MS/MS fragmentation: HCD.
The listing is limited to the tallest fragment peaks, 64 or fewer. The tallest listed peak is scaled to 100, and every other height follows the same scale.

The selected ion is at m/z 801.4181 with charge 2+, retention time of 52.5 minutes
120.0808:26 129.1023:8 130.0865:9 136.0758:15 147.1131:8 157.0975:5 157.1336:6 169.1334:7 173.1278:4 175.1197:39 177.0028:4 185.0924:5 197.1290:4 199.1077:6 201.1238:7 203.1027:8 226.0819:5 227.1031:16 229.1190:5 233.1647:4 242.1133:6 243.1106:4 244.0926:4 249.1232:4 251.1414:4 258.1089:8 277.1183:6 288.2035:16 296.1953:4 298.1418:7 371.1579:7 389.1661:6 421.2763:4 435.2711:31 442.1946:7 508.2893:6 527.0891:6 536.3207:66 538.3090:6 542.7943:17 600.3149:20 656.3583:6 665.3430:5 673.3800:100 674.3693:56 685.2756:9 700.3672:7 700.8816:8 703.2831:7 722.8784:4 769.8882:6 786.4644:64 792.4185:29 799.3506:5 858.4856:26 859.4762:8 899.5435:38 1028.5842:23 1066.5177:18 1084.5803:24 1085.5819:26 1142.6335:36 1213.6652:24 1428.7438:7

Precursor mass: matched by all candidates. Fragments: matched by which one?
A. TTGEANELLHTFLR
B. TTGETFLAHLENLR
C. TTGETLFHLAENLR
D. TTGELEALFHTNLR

The answer is A, TTGEANELLHTFLR. How many b and y ions does each candidate match? 15 for A, 6 for B, 6 for C and 6 for D.

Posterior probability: 99%
Annotation:
| m/z | ion |
|---|---|
| 175.1197 | y1 |
| 288.2035 | y2 |
| 435.2711 | y3 |
| 536.3207 | y4 |
| 673.3800 | y5 |
| 786.4644 | y6 |
| 899.5435 | y7 |
| 1028.5842 | y8 |
| 1142.6335 | y9 |
| 1213.6652 | y10 |
| 700.3672 | y12++ |
| 203.1027 | b2 |
| 389.1661 | b4 |
| 703.2831 | b7 |
| 1066.5177 | b10 |
| 656.3583 | y5-NH3 |
| 185.0924 | b2-H2O |
| 242.1133 | b3-H2O |
| 371.1579 | b4-H2O |
| 442.1946 | b5-H2O |
| 685.2756 | b7-H2O |
| 799.3506 | b8-NH3 |
| 792.4185 | p-H2O++ |
| 226.0819 | int. NE-H2O |
| 244.0926 | int. NE |
| 249.1232 | int. TF |
| 258.1089 | int. GEA |
| 120.0808 | Imm-F |